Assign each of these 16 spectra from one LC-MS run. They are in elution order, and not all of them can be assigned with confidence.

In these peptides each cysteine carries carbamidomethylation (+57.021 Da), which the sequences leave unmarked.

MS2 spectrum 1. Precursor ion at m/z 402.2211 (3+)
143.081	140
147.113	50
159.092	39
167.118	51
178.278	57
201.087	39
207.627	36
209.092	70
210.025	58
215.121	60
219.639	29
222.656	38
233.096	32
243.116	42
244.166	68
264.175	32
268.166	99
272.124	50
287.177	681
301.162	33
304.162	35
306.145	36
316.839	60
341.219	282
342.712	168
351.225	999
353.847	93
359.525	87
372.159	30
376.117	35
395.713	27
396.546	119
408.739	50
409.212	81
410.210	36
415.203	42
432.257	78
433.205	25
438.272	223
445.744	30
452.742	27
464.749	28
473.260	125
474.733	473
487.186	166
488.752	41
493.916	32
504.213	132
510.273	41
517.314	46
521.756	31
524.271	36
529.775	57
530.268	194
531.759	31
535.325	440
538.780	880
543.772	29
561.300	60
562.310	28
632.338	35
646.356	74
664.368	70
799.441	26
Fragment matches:
  147.113 y1
  207.627 y3-H2O^2+
  243.116 b2-NH3
  342.712 y5-NH3^2+
  351.225 y5^2+
  359.525 y8^3+
  372.159 b3-NH3
  376.117 int MED
  396.546 parent-NH3^3+
  408.739 y6^2+
  432.257 y3
  464.749 y7-NH3^2+
  473.260 y7^2+
  487.186 b4-NH3
  504.213 b4
  529.775 b8^2+
  530.268 y8-NH3^2+
  538.780 y8^2+
  799.441 y6-NH3
Match: KMEDLRREK
ID confidence: probable, 95%
Could also be: none in contention
Error: +1.7 ppm | Bonds covered: 6 of 8 | Order not shown by the fragments: L5-R6, R7-E8

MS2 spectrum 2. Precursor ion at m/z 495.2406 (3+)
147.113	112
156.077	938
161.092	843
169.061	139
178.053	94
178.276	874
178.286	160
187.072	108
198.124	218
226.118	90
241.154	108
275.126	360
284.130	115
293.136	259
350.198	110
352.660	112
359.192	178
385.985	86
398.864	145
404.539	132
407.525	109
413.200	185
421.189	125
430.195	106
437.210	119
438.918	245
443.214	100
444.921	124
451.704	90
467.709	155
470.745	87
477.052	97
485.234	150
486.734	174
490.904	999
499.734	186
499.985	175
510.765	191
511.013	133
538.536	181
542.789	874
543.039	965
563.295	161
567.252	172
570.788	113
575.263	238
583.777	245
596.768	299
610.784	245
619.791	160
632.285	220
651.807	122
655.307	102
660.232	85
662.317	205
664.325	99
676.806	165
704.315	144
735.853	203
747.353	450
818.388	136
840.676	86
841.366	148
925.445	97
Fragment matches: none
Match: not identified

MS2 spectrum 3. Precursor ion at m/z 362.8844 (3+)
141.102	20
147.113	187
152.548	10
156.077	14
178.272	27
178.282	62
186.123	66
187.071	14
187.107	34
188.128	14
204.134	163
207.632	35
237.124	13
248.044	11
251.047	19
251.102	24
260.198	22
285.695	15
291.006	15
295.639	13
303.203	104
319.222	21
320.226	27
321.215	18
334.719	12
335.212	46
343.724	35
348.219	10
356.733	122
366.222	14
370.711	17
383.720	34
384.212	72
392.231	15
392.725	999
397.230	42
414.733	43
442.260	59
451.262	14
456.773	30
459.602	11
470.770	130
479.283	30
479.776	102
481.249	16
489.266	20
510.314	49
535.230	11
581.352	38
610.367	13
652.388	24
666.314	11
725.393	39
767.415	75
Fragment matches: none
Match: unidentified

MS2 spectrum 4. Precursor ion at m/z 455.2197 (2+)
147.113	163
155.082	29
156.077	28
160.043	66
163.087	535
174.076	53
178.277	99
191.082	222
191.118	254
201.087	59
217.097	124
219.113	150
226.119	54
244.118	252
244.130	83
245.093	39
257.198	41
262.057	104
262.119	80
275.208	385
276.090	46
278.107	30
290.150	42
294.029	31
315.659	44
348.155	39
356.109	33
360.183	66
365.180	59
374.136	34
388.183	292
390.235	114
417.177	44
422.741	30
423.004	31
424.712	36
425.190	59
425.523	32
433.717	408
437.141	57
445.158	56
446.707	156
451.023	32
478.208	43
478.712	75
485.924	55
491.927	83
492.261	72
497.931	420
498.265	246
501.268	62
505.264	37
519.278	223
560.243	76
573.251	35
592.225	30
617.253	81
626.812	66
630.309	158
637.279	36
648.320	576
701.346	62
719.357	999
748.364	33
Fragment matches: none
Match: no reliable match

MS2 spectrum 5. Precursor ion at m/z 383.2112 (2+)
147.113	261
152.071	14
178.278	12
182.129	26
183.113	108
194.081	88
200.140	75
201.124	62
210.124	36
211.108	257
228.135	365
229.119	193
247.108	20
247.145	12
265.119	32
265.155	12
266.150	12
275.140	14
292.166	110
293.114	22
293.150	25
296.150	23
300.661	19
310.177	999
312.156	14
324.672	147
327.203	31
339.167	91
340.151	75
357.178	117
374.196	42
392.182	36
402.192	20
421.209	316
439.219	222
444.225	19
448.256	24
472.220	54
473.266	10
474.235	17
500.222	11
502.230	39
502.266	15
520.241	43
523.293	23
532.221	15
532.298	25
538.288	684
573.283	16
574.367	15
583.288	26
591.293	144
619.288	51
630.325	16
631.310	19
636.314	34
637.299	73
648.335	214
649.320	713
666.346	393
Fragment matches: none
Match: not identified

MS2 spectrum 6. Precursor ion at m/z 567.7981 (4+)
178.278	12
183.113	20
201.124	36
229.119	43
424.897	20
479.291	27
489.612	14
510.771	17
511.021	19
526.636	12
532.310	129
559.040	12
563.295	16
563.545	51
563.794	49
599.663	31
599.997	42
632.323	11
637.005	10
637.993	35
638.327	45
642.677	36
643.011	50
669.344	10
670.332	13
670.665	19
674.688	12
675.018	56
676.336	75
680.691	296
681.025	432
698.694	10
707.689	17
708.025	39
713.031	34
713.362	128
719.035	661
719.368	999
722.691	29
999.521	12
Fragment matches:
  201.124 a2
  229.119 b2
  510.771 y18^4+
  511.021 y18^4+ M+1
  532.310 y14^3+
  563.295 parent-H2O^4+
  563.545 parent-NH3^4+
  563.794 parent-NH3^4+ M+1
  599.663 y16^3+
  599.997 y16^3+ M+1
  642.677 y17^3+
  643.011 y17^3+ M+1
  680.691 y18^3+
  681.025 y18^3+ M+1
  708.025 b19^3+
  719.035 y19^3+
  719.368 y19^3+ M+1
  999.521 y9
Match: IDNESDVRAIRPGPRQTSEK
ID confidence: uncertain, 60%
Could also be: none in contention

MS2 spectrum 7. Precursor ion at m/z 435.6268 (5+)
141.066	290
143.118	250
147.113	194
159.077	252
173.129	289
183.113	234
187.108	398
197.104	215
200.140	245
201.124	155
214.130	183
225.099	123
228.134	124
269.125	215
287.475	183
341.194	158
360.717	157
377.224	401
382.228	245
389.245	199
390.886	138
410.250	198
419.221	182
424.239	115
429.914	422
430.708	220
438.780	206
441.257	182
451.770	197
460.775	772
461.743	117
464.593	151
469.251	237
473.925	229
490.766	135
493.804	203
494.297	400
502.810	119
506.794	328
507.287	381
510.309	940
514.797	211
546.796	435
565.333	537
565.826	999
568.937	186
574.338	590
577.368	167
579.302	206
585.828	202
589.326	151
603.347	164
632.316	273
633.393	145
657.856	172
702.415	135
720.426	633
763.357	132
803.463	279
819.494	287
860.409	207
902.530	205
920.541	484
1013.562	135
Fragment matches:
  147.113 y1
  197.104 b2-NH3
  214.130 b2
  287.475 y8^3+
  341.194 y3
  419.221 b8^2+
  430.708 y8^2+
  441.257 b4
  469.251 y5
  589.326 b11^2+
  632.316 y6
  657.856 b12^2+
  763.357 y7
  860.409 y8
Match: GRINATSHVIQHPMYGAGHK
ID confidence: secure, 98%
Could also be: none in contention
Error: +0.6 ppm | Bonds covered: 10 of 19 | Order not shown by the fragments: G1-R2, I3-N4, A5-H8, V9-Q11, G16-A17, G18-H19

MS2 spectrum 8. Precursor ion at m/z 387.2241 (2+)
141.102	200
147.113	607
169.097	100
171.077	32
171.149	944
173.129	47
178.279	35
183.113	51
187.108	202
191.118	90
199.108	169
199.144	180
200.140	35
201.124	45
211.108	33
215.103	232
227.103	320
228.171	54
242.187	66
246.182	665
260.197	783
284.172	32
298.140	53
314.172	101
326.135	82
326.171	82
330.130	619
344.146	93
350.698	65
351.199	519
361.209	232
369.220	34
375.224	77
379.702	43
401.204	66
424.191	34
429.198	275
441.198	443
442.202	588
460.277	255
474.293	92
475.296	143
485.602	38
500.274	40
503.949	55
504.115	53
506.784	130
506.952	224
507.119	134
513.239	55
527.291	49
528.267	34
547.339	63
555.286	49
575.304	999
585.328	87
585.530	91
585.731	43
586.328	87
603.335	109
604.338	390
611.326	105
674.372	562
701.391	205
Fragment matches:
  147.113 y1
  171.149 a2
  199.144 b2
  228.171 y2-H2O
  246.182 y2
  314.172 b3
  330.130 int DVD
  361.209 y3
  429.198 int VDVD
  460.277 y4
  500.274 a5
  528.267 b5
  575.304 y5
  674.372 y6
Match: VVDVDVK
ID confidence: probable, 90%
Could also be: none in contention
Error: +0.7 ppm | Bonds covered: 6 of 6 | Order not shown by the fragments: none

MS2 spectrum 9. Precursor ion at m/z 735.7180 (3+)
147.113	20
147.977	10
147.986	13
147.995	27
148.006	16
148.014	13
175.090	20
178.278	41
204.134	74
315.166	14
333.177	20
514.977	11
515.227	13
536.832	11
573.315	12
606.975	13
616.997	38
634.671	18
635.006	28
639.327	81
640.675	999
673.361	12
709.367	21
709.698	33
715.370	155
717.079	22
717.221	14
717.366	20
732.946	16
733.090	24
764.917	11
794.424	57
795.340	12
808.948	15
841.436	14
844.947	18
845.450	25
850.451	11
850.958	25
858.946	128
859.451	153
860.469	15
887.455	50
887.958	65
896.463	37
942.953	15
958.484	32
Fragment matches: none
Match: no reliable match

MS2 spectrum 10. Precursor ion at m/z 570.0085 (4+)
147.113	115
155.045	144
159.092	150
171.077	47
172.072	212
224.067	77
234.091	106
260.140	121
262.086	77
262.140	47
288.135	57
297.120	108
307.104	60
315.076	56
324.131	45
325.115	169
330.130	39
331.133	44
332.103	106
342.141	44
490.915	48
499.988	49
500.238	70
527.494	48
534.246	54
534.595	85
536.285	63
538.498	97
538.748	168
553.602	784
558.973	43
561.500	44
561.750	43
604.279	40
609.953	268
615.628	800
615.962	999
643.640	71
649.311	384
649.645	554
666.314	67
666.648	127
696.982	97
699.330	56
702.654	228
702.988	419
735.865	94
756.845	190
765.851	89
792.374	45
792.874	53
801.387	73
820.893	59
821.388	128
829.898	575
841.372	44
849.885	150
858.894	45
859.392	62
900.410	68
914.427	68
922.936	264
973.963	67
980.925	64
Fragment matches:
  147.113 y1
  155.045 b2-NH3
  159.092 Imm-W
  172.072 b2
  234.091 int CT-CO
  260.140 int TW-CO
  262.086 int CT
  262.140 y2
  288.135 int TW
  315.076 b3-NH3
  332.103 b3
  490.915 y12^3+
  534.595 y13^3+
  553.602 y14^3+
  615.628 y15^3+
  615.962 y15^3+ M+1
  649.311 y16^3+
  649.645 y16^3+ M+1
  702.654 y17^3+
  702.988 y17^3+ M+1
  735.865 y12^2+
  792.874 y13-NH3^2+
  801.387 y13^2+
  820.893 y14-H2O^2+
  821.388 y14-NH3^2+
  829.898 y14^2+
  914.427 y15-NH3^2+
  922.936 y15^2+
Match: GNCTWGMNCR(+14.02)FIHPGVNDK
ID confidence: probable, 90%
Could also be: none in contention
Error: +0.5 ppm | Bonds covered: 8 of 18 | Order not shown by the fragments: G1-N2, N8-N17

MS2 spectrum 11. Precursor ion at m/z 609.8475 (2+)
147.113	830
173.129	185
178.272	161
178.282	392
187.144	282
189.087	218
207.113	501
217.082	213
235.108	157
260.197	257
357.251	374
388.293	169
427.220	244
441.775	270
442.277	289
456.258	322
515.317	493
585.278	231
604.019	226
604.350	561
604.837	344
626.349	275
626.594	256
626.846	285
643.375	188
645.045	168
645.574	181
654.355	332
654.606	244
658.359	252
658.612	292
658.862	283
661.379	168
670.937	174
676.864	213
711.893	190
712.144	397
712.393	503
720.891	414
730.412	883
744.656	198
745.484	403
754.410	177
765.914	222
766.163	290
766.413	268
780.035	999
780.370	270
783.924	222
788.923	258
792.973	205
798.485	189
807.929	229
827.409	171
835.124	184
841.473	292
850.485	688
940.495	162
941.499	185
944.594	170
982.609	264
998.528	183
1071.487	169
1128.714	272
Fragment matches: none
Match: unknown

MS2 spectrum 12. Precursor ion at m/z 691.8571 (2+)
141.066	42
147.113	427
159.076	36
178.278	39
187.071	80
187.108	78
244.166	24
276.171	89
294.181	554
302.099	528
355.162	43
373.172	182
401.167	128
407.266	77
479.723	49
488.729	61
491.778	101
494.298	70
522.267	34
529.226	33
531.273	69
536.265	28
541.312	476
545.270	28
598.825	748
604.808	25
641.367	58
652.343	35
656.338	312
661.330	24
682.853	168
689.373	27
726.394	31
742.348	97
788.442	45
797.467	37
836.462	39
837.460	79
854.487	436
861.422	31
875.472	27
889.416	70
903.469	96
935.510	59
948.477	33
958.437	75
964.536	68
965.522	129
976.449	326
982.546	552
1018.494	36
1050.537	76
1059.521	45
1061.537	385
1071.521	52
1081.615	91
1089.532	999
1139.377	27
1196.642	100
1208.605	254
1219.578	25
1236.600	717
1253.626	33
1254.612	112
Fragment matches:
  147.113 y1
  159.076 a2
  187.071 b2
  276.171 y2-H2O
  294.181 y2
  302.099 b3
  407.266 y3
  479.723 b8-H2O^2+
  488.729 b8^2+
  536.265 b9-H2O^2+
  541.312 y8^2+
  545.270 b9^2+
  598.825 y9^2+
  682.853 parent-H2O^2+
  958.437 b8-H2O
  976.449 b8
  1061.537 a9
  1071.521 b9-H2O
  1081.615 y8
  1089.532 b9
  1196.642 y9
  1208.605 a10
  1219.578 b10-NH3
  1236.600 b10
Match: EGDNRYLQLFK
ID confidence: favoured, 80%
Could also be: none in contention

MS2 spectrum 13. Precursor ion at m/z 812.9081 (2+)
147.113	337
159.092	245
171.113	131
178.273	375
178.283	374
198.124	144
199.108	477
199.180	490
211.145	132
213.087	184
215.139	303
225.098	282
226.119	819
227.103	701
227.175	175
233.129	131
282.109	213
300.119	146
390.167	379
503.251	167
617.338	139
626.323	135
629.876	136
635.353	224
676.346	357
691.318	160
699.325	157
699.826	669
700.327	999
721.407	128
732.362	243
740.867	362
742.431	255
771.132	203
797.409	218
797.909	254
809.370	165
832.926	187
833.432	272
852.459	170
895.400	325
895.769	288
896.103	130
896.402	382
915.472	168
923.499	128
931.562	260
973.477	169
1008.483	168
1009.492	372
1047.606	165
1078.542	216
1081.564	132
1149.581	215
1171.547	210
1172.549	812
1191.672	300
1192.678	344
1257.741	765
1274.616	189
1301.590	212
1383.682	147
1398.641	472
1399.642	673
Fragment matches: none
Match: unidentified

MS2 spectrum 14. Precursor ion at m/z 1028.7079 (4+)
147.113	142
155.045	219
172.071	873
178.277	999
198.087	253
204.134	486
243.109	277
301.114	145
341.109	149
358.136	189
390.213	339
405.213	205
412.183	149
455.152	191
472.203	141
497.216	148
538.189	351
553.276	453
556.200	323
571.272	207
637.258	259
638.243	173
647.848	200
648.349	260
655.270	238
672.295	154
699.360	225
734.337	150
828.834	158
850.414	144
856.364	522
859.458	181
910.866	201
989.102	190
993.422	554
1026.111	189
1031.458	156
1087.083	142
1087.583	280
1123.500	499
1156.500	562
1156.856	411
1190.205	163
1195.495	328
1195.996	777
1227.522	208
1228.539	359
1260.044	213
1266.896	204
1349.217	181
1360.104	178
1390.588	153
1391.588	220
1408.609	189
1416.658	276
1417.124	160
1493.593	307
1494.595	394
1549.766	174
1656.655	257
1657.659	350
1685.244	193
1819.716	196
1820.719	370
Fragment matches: none
Match: unidentified

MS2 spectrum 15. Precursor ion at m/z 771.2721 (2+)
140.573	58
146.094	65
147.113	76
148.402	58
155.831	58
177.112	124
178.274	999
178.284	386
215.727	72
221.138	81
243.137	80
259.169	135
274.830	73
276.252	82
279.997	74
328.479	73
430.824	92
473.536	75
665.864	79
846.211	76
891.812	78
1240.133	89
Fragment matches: none
Match: no reliable match

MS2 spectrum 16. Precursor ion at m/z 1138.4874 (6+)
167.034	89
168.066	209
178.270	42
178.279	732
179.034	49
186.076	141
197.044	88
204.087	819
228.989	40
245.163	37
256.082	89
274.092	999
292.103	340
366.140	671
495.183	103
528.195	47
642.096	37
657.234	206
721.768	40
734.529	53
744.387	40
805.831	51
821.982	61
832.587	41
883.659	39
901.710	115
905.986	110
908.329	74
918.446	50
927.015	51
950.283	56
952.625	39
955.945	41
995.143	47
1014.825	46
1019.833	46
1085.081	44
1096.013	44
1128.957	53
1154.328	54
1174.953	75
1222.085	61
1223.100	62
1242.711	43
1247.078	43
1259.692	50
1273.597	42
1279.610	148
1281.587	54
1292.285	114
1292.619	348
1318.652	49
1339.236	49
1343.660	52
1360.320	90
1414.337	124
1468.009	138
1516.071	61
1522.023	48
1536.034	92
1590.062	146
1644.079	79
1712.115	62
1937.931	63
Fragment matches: none
Match: unknown

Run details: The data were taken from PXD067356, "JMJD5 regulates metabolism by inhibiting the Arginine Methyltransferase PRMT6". The study's record names Homo sapiens and Mus musculus. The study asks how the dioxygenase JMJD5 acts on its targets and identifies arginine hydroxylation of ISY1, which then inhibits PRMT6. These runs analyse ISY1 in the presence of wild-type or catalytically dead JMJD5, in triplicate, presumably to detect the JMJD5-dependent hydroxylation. Experimental condition: genotype: JMJD5 wild type. Protein cleavage by trypsin. For these measurements the instrument was Orbitrap Fusion Lumos and fragmentation was done by HCD.